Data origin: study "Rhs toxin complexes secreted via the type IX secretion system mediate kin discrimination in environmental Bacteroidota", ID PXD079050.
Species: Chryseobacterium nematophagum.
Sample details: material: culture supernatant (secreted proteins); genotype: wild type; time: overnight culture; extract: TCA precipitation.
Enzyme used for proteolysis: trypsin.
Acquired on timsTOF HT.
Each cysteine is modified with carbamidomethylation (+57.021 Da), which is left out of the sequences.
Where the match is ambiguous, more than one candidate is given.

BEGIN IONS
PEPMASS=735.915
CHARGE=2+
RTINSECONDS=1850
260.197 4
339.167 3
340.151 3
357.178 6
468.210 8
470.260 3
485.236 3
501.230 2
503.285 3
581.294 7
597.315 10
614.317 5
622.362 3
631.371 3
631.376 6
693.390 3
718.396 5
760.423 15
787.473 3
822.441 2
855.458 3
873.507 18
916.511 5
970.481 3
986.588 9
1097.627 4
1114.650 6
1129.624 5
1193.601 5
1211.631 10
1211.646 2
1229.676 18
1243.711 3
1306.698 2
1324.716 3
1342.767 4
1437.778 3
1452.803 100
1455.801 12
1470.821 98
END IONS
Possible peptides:
  QIDQLIEKQDIK (confidence 0.50)
  QLDQLIEKQDIK (confidence 0.50)
I/L variants: identical fragment masses.
Measured neutral mass: 1469.815 Da
Fragment assignments, assuming the first: p at 1470.82 | y7 at 873.51 | y10 at 1229.68 | y6 at 760.42 | b10 at 1211.63 | b10-H2O++ at 597.32 | y8 at 986.59 | b4-NH3 at 468.21 | b5-NH3 at 581.29 | y5 at 631.38 | b3 at 357.18 | y9 at 1114.65 | y11 at 1342.77 | y2 at 260.20 | y9-NH3 at 1097.63 | b3-H2O at 339.17 | b4 at 485.24 | y4 at 503.29 | b3-NH3 at 340.15 | b11 at 1324.72 | b6-H2O at 693.39 | int IDQL at 470.26 | int EKQD at 501.23 | b7-H2O at 822.44 | b11-H2O at 1306.70